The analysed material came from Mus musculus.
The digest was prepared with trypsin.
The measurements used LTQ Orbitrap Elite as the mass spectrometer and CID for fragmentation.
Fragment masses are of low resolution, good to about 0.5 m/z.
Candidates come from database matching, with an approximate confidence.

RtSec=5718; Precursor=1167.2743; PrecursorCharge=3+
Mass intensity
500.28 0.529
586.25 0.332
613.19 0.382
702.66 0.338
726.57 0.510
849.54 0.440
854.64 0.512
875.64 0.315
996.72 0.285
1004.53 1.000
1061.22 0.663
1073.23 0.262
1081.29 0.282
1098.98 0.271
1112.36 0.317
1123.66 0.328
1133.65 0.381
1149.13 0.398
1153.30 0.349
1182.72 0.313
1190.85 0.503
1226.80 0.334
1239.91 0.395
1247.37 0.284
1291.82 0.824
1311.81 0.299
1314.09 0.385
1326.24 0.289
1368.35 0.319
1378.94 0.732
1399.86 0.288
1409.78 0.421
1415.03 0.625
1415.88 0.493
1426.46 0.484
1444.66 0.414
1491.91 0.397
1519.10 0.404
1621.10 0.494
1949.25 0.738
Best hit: SFQHLLQTLNRPDSELQLSTGNGLFVNNDLK picked at isotope +1 [uncertain]; SFQHLLQTLN[Deamidated]RPDSELQLSTGNGLFVNNDLK [outside chance]; SFQHLLQTLNR[Deamidated]PDSELQLSTGNGLFVNNDLK [outside chance]; SFQHLLQ[Deamidated]TLNRPDSELQLSTGNGLFVNNDLK [outside chance]
Neutral mass: 3498.801 Da (M+1 peak)
Peaks accounted for under the best match: b17(2+) or b27(3+) = 1004.53, y12 = 1291.82, y18 = 1949.25, y13 = 1378.94, b18(2+) = 1061.22, b4 = 500.28, b7 = 854.64, b6 = 726.57, y11 = 1190.85, y7 = 849.54, y14 = 1491.91, y10 = 1133.65, y6 = 702.66, b10 = 1182.72, y20(2+) = 1081.29